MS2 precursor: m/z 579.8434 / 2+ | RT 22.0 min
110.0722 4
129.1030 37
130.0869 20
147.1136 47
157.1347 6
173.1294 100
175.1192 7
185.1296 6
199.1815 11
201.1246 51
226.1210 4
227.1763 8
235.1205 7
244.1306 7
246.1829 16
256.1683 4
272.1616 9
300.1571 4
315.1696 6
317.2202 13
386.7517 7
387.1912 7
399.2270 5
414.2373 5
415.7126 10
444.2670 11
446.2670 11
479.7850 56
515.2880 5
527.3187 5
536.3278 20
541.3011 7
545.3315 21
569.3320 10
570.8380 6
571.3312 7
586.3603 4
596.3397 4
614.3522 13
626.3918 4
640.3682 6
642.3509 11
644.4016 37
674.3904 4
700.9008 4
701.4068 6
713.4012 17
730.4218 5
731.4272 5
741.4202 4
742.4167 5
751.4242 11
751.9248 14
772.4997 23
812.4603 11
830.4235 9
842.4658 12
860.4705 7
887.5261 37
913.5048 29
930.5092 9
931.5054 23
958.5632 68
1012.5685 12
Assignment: SLADKVVEAVK
Probability correct: 99%
PTMs: none | Mass error: +5.7 ppm | Bonds covered: 10 of 10 | Species: Acididesulfobacillus acetoxydans | Precursor neutral mass: 1157.672 Da | Specificity: one end was not made by the enzyme | Order not fixed by the main ion series: none
Fragment matches: a2 at 173.1294, y9 at 958.5632, y9²⁺ at 479.7850, b2 at 201.1246, y1 at 147.1136, y6 at 644.4016, y8 at 887.5261, y1-H2O at 129.1030, b9 at 913.5048, y7 at 772.4997, y5 at 545.3315, y1-NH3 at 130.0869, y10²⁺ at 536.3278, y2 at 246.1829, y3 at 317.2202, b6 at 614.3522, b8 at 842.4658, b10 at 1012.5685, y8²⁺ at 444.2670, y4 at 446.2670, b3 at 272.1616, y7²⁺ at 386.7517, b4 at 387.1912, precursor-NH3²⁺ at 571.3312, int DK at 244.1306, precursor-H2O²⁺ at 570.8380, int LA-CO at 157.1347, int ADK at 315.1696, int LA at 185.1296, y5-H2O at 527.3187, int ADKV at 414.2373, int VVEA at 399.2270, b5 at 515.2880, int LAD at 300.1571, y6-H2O at 626.3918, b6-H2O at 596.3397, a6 at 586.3603

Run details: Species of origin: Acididesulfobacillus acetoxydans. The enzyme used for digestion was trypsin. The instrument in this experiment was Orbitrap Exploris 480; ions were fragmented by HCD.